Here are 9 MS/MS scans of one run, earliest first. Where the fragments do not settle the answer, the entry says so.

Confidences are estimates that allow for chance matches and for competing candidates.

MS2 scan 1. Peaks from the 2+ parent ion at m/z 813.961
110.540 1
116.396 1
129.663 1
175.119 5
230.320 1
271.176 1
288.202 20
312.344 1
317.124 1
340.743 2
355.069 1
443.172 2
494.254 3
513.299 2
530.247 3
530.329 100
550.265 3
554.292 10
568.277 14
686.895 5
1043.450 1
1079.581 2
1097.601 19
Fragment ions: -
Top hit: no confident match
Precursor neutral mass: 1625.907 Da

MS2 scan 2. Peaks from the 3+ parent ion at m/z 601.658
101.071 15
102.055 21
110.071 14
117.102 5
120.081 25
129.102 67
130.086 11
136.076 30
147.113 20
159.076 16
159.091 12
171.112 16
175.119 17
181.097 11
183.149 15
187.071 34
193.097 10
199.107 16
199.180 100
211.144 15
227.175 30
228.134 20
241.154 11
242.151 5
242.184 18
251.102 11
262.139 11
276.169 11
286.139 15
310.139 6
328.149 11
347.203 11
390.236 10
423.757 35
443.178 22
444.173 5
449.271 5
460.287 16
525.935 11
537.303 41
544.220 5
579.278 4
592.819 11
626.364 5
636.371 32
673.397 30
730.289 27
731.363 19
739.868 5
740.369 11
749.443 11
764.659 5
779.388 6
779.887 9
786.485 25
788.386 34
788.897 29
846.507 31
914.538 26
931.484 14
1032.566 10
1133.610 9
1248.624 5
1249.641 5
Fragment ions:
y1 +K	147.113
y2 +D	262.139
y3 +K	390.236
y4 +F	537.303
y5 +V	636.371
y6 +L	749.443
y7 +P	846.507
y7^2	423.757
y9 +GE	1032.566
y10 +T	1133.610
y11 +D	1248.624
y13^2 +TE	739.868
y14^2 +P	788.386
y14^3	525.935
b2 +LL	227.175
y1-H2O	129.102
y1-NH3	130.086
y13-NH3^2	731.363
y14-H2O^2	779.388
y14-NH3^2	779.887
a2	199.180
PTE-H2O internal	310.139
PTE internal	328.149
PTED internal	443.178
PTEDT internal	544.220
imm(E)	102.055
imm(F)	120.081
y13^2 13C	740.369
Top hit: LLPTEDTGEPLVFKDK as its M+1 isotope (0.99)
Source protein: Nucleolar pre-ribosomal-associated protein 1 (Urb1, Q571H0); Location: 1612-1627; Taxon: Mus musculus; Precursor neutral mass: 1801.952 Da (M+1 peak)

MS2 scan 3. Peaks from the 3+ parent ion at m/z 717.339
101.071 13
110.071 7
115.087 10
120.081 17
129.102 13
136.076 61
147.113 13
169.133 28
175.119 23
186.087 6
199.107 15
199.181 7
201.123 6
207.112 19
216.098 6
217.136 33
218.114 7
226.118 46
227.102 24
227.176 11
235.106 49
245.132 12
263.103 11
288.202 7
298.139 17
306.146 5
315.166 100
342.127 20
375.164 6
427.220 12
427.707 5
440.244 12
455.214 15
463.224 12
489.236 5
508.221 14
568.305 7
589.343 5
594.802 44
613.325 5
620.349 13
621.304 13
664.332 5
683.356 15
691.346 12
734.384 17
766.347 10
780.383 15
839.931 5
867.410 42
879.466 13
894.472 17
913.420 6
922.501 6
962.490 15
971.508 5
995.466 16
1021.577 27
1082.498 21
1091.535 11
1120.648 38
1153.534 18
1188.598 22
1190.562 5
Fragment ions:
y1 +R	175.119
y2 +L	288.202
y5 +NFA	620.349
y6 +C(+57.02)	780.383
y7 +S	867.410
y8 +Q	995.466
y9 +S	1082.498
y10 +A	1153.534
b2 +YA	235.106
b3 +A	306.146
b7	691.346
y8-H2O^2	489.236
y17-H2O^2	913.420
b4-H2O	375.164
a2	207.112
imm(Q)	101.071
imm(F)	120.081
imm(Y)	136.076
Top hit: YAASLGQYAAASQSC(+57.02)NFALR as its M+1 isotope (0.99)
Source protein: N-alpha-acetyltransferase 25, NatB auxiliary subunit (Naa25, Q8BWZ3); Location: 549-568; Taxon: Mus musculus; Precursor neutral mass: 2148.995 Da (M+1 peak)

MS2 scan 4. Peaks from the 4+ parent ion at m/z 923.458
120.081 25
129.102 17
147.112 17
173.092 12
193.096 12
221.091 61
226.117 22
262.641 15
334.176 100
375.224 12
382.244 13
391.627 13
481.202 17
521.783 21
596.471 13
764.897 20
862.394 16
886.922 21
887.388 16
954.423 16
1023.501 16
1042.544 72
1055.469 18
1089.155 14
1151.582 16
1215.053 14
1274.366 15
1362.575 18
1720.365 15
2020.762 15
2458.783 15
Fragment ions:
y1 +K	147.112
y3 +LD	375.224
y10	1042.544
y10^2	521.783
b2 +GY	221.091
b3 +I	334.176
y1-H2O	129.102
a2	193.096
TA internal	173.092
QP internal	226.117
Top hit: GYILPEESYIHTNYQPAGIAVSDQPGNQTAVLDK as its M+2 isotope (0.55)
Precursor neutral mass: 3689.803 Da (M+2 peak)

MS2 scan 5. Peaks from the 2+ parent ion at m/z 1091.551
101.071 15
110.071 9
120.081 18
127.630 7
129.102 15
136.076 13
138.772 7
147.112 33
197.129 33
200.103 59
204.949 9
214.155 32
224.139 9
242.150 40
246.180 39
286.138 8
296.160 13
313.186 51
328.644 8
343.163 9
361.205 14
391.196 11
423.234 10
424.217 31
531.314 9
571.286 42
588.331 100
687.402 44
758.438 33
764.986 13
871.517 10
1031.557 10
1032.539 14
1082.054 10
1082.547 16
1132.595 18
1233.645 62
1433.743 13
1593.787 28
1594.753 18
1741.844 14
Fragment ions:
y1 +K	147.112
y2 +V	246.180
y3 +D	361.205
y5 +GL	531.314
y6 +G	588.331
y7 +V	687.402
y8 +A	758.438
y9 +L	871.517
y10 +C(+57.02)	1031.557
y11 +T	1132.595
y12 +T	1233.645
y14 +SI	1433.743
b2 +QL	242.150
b3 +A	313.186
b14	1593.787
y1-H2O	129.102
b2-H2O	224.139
b3-NH3	296.160
b4-H2O	423.234
b4-NH3	424.217
b5-NH3	571.286
a1	101.071
a2	214.155
prec-H2O^2	1082.054
prec-NH3^2	1082.547
AQ internal	200.103
GLD internal	286.138
GGLD internal	343.163
imm(F)	120.081
Top hit: QLAQFC(+57.02)SITTC(+57.02)LAVGGLDVK as its M+1 isotope (0.98)
Source protein: Probable ATP-dependent RNA helicase DDX27 (Ddx27, Q921N6); Location: 277-296; Taxon: Mus musculus; Precursor neutral mass: 2181.087 Da (M+1 peak)

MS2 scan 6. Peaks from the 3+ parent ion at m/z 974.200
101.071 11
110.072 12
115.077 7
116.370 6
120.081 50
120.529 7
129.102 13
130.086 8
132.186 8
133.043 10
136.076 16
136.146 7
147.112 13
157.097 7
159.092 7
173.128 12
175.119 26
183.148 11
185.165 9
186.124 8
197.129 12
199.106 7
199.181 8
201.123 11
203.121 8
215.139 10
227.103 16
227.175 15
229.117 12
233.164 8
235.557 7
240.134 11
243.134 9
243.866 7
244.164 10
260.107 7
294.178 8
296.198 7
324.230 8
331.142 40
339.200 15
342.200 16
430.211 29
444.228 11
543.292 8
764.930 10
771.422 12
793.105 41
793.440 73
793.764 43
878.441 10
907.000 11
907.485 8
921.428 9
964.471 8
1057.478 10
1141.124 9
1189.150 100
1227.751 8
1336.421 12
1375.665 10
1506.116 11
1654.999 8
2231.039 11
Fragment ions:
y1 +R	175.119
y16^2	907.000
y22^2	1189.150
b3 +VAC(+57.02)	331.142
b4 +V	430.211
b5 +I	543.292
PPV internal	294.178
PVV internal	296.198
AC(+57.02)VI internal	444.228
imm(C(cam))	133.043
imm(Y)	136.076
imm(W)	159.092
Top hit: VAC(+57.02)VIPPVVATPPSLWVARPPSLYSSR as its M+1 isotope (0.60)
Precursor neutral mass: 2919.578 Da (M+1 peak)

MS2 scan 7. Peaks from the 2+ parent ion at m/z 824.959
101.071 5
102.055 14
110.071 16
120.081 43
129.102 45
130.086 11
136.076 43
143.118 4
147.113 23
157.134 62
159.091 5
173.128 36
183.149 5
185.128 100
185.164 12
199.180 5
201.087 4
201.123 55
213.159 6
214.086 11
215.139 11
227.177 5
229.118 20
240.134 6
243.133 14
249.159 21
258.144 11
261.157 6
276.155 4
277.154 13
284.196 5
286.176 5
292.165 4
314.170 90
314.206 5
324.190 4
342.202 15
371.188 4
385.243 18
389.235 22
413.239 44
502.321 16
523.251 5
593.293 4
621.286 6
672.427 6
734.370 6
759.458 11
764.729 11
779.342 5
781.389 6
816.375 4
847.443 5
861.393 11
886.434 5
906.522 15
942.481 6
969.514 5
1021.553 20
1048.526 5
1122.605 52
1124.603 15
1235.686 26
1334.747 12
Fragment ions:
y1 +K	147.113
y2 +E	276.155
y3 +L	389.235
y4 +I	502.321
y6 +GI	672.427
y7 +S	759.458
y8 +F	906.522
y9 +D	1021.553
y10 +T	1122.605
y11 +I	1235.686
y12 +V	1334.747
b2 +AL	185.128
b3 +E	314.170
b4 +V	413.239
y1-H2O	129.102
y1-NH3	130.086
y2-H2O	258.144
a2	157.134
a3	286.176
a4	385.243
VI-CO internal	185.164
II-CO internal	199.180
EV-CO internal	201.123
VI internal	213.159
IT internal	215.139
II internal	227.177
EV internal	229.118
LE internal	243.133
GII internal	284.196
VIT internal	314.206
LEV-H2O internal	324.190
LEV internal	342.202
imm(E)	102.055
imm(F)	120.081
Top hit: ALEVITDFSGIILEK as its M+1 isotope (0.99)
Source protein: General transcription factor IIIC, polypeptide 3 (Gtf3c3, Q3TMP1); Location: 341-355; Taxon: Mus musculus; Precursor neutral mass: 1647.903 Da (M+1 peak)

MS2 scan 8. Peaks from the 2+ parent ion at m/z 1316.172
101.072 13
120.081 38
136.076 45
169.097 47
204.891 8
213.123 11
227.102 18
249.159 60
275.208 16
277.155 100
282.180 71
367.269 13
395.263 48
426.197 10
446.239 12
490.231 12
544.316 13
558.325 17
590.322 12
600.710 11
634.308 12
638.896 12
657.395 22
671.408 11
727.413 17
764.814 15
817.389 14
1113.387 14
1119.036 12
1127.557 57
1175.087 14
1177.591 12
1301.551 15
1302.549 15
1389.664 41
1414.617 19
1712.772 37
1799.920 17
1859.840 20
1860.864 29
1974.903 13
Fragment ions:
y2 +KK	275.208
y5 +DDE	634.308
y11	1301.551
y12 +L	1414.617
y15 +GQL	1712.772
y16 +F	1859.840
y20^2	1127.557
b2 +IY	277.155
b5 +VPA	544.316
b6 +L	657.395
y20-NH3^2	1119.036
a2	249.159
PA internal	169.097
PAL internal	282.180
PALI internal	395.263
IFGQ internal	446.239
imm(Q)	101.072
imm(F)	120.081
imm(Y)	136.076
y11 13C	1302.549
Top hit: IYVPALIFGQLLTSSNYDDDEKK as its M+2 isotope (0.90)
Source protein: DNA topoisomerase 2-alpha (Top2a, Q01320); Location: 134-156; Taxon: Mus musculus; Precursor neutral mass: 2630.329 Da (M+2 peak)

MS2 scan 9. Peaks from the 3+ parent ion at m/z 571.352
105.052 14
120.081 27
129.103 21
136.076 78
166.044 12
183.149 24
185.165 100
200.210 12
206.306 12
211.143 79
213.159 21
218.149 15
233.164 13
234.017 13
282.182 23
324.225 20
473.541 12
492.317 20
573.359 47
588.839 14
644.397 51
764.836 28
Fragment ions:
y2 +AK	218.149
y5 +LLE	573.359
y6 +A	644.397
b2 +VI	213.159
y1-H2O	129.103
a2	185.165
IP-CO internal	183.149
IP internal	211.143
LPA internal	282.182
PILPA internal	492.317
imm(Y)	136.076
Top hit: VIPILPALSYALLEAK as its M+1 isotope (0.90)
Source protein: Protein TASOR 2 (Tasor2, Q5DTT3); Location: 177-192; Taxon: Mus musculus; Precursor neutral mass: 1711.034 Da (M+1 peak)

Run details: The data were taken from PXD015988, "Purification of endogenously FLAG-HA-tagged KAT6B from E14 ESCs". The biological source of the sample is Mus musculus. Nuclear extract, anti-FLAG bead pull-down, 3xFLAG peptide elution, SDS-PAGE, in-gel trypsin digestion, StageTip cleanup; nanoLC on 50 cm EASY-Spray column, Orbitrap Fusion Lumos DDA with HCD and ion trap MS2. Sample conditions: strain: E14 embryonic stem cells; material: nuclear extract; genotype: endogenous N-terminal FLAG-HA-tagged Kat6b; treatment: FLAG affinity purification, bait KAT6B; extract: anti-FLAG pull-down eluate, in-gel trypsin digest. Protease for the digest: trypsin. Instrument: Orbitrap Fusion Lumos (fragmentation by HCD).